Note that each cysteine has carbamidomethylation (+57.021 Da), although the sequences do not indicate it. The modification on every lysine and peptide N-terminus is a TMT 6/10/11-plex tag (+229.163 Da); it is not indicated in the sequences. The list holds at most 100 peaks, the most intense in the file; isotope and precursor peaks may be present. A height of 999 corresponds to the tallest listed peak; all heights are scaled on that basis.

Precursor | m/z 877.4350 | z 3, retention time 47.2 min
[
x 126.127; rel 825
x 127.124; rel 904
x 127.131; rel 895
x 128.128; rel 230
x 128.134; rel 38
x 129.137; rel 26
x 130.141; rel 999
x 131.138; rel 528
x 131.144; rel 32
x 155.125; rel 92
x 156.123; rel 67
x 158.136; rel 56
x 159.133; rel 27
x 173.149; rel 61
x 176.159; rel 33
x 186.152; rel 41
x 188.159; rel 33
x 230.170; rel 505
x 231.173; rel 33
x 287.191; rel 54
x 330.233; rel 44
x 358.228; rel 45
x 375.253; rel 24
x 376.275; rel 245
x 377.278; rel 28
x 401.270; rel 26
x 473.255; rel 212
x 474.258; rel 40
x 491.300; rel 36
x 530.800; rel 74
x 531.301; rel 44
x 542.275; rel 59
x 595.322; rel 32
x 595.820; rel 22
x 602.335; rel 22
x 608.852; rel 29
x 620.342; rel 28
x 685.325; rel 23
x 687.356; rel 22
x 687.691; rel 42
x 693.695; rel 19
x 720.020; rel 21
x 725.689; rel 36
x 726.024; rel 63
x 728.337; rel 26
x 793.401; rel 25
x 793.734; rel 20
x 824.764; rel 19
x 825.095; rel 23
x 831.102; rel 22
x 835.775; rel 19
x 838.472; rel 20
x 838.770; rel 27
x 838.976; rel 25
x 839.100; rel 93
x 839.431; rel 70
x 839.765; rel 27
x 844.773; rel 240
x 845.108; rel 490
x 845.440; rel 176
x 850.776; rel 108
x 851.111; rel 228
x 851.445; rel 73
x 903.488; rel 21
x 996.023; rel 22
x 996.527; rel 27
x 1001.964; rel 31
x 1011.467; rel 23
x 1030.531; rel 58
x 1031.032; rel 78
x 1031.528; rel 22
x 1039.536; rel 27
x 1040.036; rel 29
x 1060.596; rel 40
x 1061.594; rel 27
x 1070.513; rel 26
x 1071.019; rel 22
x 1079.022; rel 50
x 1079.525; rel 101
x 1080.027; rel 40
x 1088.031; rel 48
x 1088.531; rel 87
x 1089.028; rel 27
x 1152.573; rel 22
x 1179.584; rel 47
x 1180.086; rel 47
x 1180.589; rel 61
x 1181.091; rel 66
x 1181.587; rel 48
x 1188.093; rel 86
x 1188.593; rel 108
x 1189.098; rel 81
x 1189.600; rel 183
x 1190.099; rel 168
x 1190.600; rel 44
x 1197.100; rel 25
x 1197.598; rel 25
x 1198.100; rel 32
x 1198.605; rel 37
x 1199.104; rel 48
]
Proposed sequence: GADS(ph)GEEKEEGINREDK
Confidence: 0.99
Alternative assignments: none in contention
Modified residues: phosphorylation on S4; Chemical formula: C97[13C]12H180N26[15N]3O43P; Calculated monoisotopic mass: 2629.2841 Da; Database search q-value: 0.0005; Protein: Protein PBDC1 (PBDC1, Q9BVG4); Protein's organism: Homo sapiens
Peak annotations: 376.275 y1, 491.300 y2, 620.342 y3, 1060.596 y7, 530.800 y7++, 595.322 y8++, 838.472 y10++, 996.023 y13++, 1079.525 y14++, 720.020 y14+++, 287.191 b1, 358.228 b2, 473.255 b3, 602.335 y3-H2O, 1030.531 y14-H3PO4++, 542.275 b4-H3PO4, 728.337 b6-H3PO4, 1079.022 b16-H3PO4++, 330.233 a2, 844.773 p-H3PO4+++, 230.170 cleaved tag, 126.127 tag reporter, 127.124 tag reporter, 127.131 tag reporter, 128.128 tag reporter, 128.134 tag reporter, 129.137 tag reporter, 130.141 tag reporter, 131.138 tag reporter, 131.144 tag reporter, 231.173 cleaved tag isotope, 377.278 y1 isotope, 474.258 b3 isotope, 531.301 y7++ isotope, 595.820 y8++ isotope, 838.976 y10++ isotope, 845.108 p-H3PO4+++ isotope, 845.440 p-H3PO4+++ 2nd isotope, 996.527 y13++ isotope, 1031.032 y14-H3PO4++ isotope, 1031.528 y14-H3PO4++ 2nd isotope, 1061.594 y7 isotope, 1080.027 y14++ isotope

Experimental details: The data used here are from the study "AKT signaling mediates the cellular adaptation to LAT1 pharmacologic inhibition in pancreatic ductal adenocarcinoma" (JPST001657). Taxon: Homo sapiens. Protease used: trypsin. Mass spectrometer used: Q Exactive.